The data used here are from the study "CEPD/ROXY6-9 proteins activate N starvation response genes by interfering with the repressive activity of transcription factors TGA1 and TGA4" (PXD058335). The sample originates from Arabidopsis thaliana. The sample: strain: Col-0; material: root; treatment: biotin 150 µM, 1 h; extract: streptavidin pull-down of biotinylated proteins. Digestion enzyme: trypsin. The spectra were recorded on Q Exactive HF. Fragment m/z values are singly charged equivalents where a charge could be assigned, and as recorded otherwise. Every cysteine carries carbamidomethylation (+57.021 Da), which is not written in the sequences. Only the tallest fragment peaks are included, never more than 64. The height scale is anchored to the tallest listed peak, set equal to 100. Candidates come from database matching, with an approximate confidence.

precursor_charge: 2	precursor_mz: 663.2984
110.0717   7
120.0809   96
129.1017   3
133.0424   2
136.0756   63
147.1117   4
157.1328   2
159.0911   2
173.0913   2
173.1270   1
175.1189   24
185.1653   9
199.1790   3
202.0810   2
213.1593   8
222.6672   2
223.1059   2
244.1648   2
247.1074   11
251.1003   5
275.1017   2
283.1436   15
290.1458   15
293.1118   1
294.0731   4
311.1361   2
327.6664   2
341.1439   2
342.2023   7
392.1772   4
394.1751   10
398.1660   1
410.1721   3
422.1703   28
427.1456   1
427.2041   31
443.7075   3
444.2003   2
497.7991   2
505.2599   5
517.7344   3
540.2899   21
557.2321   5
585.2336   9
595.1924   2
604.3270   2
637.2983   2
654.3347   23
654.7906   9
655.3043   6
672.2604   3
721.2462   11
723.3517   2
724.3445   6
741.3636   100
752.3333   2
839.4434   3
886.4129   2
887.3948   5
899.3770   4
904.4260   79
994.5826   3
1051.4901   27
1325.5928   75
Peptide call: (pyro)-QYFYSNLHDR
How sure: secure, 99%
Competing matches: none in contention
Molecular formula: C61H80N16O18 | Calculated monoisotopic mass: 1324.5836 Da | Intensity explained: 87% | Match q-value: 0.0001 | Residues whose order the peaks leave open: Q1-Y2
Fragment matches:
110.0717   7 imm H
120.0809   96 imm F
129.1017   3 none
133.0424   2 none
136.0756   63 imm Y
147.1117   4 none
157.1328   2 none
159.0911   2 none
173.0913   2 none
173.1270   1 none
175.1189   24 y1
185.1653   9 none
199.1790   3 none
202.0810   2 int SN
213.1593   8 none
222.6672   2 none
223.1059   2 int YS-CO
244.1648   2 none
247.1074   11 a2
251.1003   5 int YS
275.1017   2 b2
283.1436   15 int YF-CO
290.1458   15 y2
293.1118   1 none
294.0731   4 none
311.1361   2 int YF
327.6664   2 y5 2+
341.1439   2 none
342.2023   7 none
392.1772   4 none
394.1751   10 a3
398.1660   1 none
410.1721   3 y3-NH3
422.1703   28 b3
427.1456   1 none
427.2041   31 y3
443.7075   3 y7-H2O 2+
444.2003   2 y7-NH3 2+
497.7991   2 none
505.2599   5 none
517.7344   3 y8-NH3 2+
540.2899   21 y4
557.2321   5 none
585.2336   9 b4
595.1924   2 none
604.3270   2 none
637.2983   2 y5-NH3
654.3347   23 y5
654.7906   9 prec-NH3 2+
655.3043   6 none
672.2604   3 b5
721.2462   11 none
723.3517   2 y6-H2O
724.3445   6 y6-NH3
741.3636   100 y6
752.3333   2 none
839.4434   3 none
886.4129   2 y7-H2O
887.3948   5 y7-NH3
899.3770   4 none
904.4260   79 y7
994.5826   3 none
1051.4901   27 y8
1325.5928   75 prec